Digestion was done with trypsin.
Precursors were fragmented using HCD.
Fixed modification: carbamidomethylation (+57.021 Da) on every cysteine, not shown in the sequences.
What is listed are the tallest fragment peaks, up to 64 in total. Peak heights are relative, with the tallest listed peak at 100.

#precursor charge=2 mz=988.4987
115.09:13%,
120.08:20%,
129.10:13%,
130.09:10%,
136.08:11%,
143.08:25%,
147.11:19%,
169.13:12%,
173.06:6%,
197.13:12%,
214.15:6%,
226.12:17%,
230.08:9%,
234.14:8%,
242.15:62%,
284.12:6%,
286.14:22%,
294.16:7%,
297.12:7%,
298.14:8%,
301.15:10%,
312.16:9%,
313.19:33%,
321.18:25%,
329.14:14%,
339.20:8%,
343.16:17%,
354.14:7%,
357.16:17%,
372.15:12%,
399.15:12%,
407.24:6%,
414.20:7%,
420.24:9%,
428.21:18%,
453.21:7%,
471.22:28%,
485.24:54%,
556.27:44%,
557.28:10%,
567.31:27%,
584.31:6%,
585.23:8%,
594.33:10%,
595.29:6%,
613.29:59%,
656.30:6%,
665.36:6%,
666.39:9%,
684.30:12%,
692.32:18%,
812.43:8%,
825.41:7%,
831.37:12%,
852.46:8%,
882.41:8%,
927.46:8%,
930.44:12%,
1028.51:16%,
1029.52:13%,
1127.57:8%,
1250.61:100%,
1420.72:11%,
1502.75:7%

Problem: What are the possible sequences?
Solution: (+43.01)-VVADGAGLPGEDWVFVSSK
Confidence: almost certain, 99%
Other contenders: none found

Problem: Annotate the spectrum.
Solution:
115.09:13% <a1>,
120.08:20% <F immonium>,
129.10:13% <y1-H2O>,
130.09:10% <y1-NH3>,
136.08:11% <?>,
143.08:25% <b1>,
147.11:19% <y1>,
169.13:12% <?>,
173.06:6% <internal DG>,
197.13:12% <?>,
214.15:6% <a2>,
226.12:17% <?>,
230.08:9% <?>,
234.14:8% <y2>,
242.15:62% <b2>,
284.12:6% <internal PGE>,
286.14:22% <internal VAD>,
294.16:7% <?>,
297.12:7% <?>,
298.14:8% <?>,
301.15:10% <?>,
312.16:9% <?>,
313.19:33% <b3>,
321.18:25% <y3>,
329.14:14% <?>,
339.20:8% <internal AGLP>,
343.16:17% <internal VADG>,
354.14:7% <?>,
357.16:17% <?>,
372.15:12% <?>,
399.15:12% <internal PGED>,
407.24:6% <?>,
414.20:7% <?>,
420.24:9% <y4>,
428.21:18% <b4>,
453.21:7% <?>,
471.22:28% <?>,
485.24:54% <b5>,
556.27:44% <b6>,
557.28:10% <?>,
567.31:27% <y5>,
584.31:6% <?>,
585.23:8% <internal PGEDW>,
594.33:10% <?>,
595.29:6% <b7-H2O>,
613.29:59% <b7>,
656.30:6% <?>,
665.36:6% <?>,
666.39:9% <y6>,
684.30:12% <internal PGEDWV>,
692.32:18% <?>,
812.43:8% <?>,
825.41:7% <?>,
831.37:12% <?>,
852.46:8% <y7>,
882.41:8% <?>,
927.46:8% <?>,
930.44:12% <?>,
1028.51:16% <?>,
1029.52:13% <?>,
1127.57:8% <?>,
1250.61:100% <y11>,
1420.72:11% <y13>,
1502.75:7% <?>

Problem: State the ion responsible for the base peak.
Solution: m/z 1250.61 corresponds to y11, i.e. the last 11 residues (PGEDWVFVSSK), charge 1+.

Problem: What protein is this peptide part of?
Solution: GDP-L-fucose synthase (GFUS, Q13630), residues 26 to 44.

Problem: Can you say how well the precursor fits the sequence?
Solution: The m/z calculates to 988.4916, so the error is +7.2 ppm.

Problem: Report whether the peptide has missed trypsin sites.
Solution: The peptide contains none.